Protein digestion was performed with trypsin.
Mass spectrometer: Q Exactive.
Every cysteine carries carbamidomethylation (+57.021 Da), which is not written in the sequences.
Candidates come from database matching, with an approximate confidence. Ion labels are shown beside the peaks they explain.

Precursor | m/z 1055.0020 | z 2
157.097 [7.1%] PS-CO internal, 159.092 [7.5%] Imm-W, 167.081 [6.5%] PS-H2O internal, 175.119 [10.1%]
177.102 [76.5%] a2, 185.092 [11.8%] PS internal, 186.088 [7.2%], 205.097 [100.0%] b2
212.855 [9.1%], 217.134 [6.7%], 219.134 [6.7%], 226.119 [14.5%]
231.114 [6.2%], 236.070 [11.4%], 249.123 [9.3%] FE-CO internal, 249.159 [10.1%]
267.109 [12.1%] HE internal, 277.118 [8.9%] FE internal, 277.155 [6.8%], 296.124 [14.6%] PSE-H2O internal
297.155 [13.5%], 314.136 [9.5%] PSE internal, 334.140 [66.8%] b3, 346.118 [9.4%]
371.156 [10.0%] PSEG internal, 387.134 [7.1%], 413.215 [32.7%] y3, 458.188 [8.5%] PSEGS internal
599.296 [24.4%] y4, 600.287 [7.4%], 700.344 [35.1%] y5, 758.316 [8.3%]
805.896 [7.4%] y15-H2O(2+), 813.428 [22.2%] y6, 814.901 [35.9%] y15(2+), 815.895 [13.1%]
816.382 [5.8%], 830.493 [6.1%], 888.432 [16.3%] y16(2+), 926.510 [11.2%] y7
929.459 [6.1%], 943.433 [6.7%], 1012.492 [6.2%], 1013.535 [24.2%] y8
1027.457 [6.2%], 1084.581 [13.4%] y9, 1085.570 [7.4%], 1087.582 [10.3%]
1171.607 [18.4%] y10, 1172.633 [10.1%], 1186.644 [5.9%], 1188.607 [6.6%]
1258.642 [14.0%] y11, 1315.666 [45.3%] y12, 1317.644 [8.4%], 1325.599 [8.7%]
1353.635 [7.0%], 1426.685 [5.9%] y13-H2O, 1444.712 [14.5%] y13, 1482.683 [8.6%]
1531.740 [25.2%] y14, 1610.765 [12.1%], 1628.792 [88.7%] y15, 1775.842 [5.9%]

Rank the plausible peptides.
GFEFPSEGSSASLLTWHEK [0.99]

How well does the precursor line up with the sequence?
The deviation from the calculated m/z of 1054.9998 is +2.1 ppm.

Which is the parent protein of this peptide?
Actin-related protein 2/3 complex subunit 5 (DPMN_111795, A0A9D4KEX7), residues 99 to 117.